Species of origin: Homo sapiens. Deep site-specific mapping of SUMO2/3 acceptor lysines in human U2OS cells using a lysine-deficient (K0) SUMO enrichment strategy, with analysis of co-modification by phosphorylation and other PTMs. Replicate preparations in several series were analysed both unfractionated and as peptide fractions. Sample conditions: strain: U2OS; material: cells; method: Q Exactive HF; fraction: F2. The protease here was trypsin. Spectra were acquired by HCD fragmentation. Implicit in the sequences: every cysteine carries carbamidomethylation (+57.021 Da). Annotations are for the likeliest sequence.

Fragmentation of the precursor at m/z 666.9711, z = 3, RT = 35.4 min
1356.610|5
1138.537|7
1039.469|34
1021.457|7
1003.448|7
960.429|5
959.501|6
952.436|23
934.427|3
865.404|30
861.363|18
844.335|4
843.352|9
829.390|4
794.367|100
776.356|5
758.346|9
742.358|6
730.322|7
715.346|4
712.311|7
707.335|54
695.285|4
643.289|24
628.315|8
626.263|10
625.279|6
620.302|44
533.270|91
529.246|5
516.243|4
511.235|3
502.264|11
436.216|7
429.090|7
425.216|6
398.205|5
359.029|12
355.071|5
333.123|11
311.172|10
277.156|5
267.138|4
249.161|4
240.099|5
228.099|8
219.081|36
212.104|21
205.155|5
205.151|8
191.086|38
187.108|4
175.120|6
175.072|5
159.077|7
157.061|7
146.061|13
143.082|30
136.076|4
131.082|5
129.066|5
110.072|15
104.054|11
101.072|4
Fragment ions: y1 175.120, y4 436.216, y5 533.270, y5 2+ 267.138, y6 620.302, y7 707.335, y8 794.367, y9 865.404, y10 952.436, y11 1039.469, y12 1138.537, y14 1356.610, b2 219.081, b3 333.123, b6 643.289, b7 730.322, b8 861.363, b9 960.429, y5-NH3 516.243, y8-H2O 776.356, y10-H2O 934.427, y11-H2O 1021.457, y11-H2O 2+ 511.235, b6-H2O 625.279, b6-NH3 626.263, b7-H2O 712.311, b8-H2O 843.352, b8-NH3 844.335, a2 191.086, int. SA-CO 131.082, int. SS-H2O 157.061, int. SA 159.077, int. SS 175.072, int. VS 187.108, int. NP 212.104, int. PNV 311.172, int. PNVS 398.205, int. NPNV 425.216, int. PNVSM 529.246, int. PNVSMV 628.315, imm(M) 104.054
Rank 1: SMNPNVSMVSSASSSPSSSR
How sure: near certain
Not ruled out: none found
Mods: none
Molecular formula: C77H131N25O33S2
Backbone bonds with an ion: 14 of 19
Taxon: Homo sapiens
Neutral mass: 1997.891 Da